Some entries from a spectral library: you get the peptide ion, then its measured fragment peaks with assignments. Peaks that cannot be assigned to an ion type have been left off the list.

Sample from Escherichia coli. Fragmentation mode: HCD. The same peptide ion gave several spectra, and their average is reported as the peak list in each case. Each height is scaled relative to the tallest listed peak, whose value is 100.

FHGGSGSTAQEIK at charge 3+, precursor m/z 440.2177
120.081: 30 "immonium F"
129.103: 62 "y1-H2O"
130.087: 49 "y1-NH3"
145.097: 16 "int. TA-CO"
147.113: 72 "y1"
173.092: 9 "int. TA"
195.089: 7 "int. HG"
200.103: 29 "int. AQ"
230.113: 7 "int. QE-CO"
240.098: 17 "int. QE-H2O"
252.109: 9 "int. HGG"
257.140: 26 "a2"
258.109: 23 "int. QE"
260.197: 55 "y2"
285.135: 100 "b2"
329.146: 33 "int. AQE"
342.158: 15 "b3"
371.185: 8 "a4"
371.233: 27 "y3-H2O"
389.240: 13 "y3"
399.180: 7 "b4"
468.199: 9 "b5-H2O"
486.210: 8 "b5"
499.289: 20 "y4-H2O"
500.272: 50 "y4-NH3"
515.236: 12 "a6"
517.298: 32 "y4"
525.220: 16 "b6-H2O"
543.233: 31 "b6"
588.336: 57 "y5"
612.251: 30 "b7-H2O"
630.266: 12 "b7"
689.387: 13 "y6"
713.301: 10 "b8-H2O"
Match confidence: 0.99

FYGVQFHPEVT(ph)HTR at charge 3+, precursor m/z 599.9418
129.102: 27 "int. GV-CO"
136.076: 100 "immonium Y"
157.097: 7 "int. GV"
175.119: 13 "y1"
201.124: 17 "int. EV-CO"
228.134: 5 "int. VQ"
229.118: 6 "int. EV"
235.119: 5 "int. HP"
257.139: 5 "int. FH-CO"
276.167: 4 "y2"
283.144: 75 "a2"
285.135: 9 "int. FH"
285.156: 21 "int. GVQ"
311.139: 10 "b2"
368.160: 7 "b3"
411.217: 6 "y7-H3PO4++"
413.193: 5 "int. QFH"
413.225: 11 "y3"
432.224: 5 "int. GVQF"
496.263: 8 "y4-H3PO4"
595.332: 8 "y5-H3PO4"
617.309: 5 "y10-H3PO4++"
666.845: 4 "y11-H3PO4++"
695.355: 48 "y12-H3PO4++"
724.375: 6 "y6-H3PO4"
744.343: 8 "y12++"
776.887: 16 "y13-H3PO4++"
821.427: 97 "y7-H3PO4"
919.403: 16 "y7"
1105.555: 9 "y9-H3PO4"
Match confidence: 0.98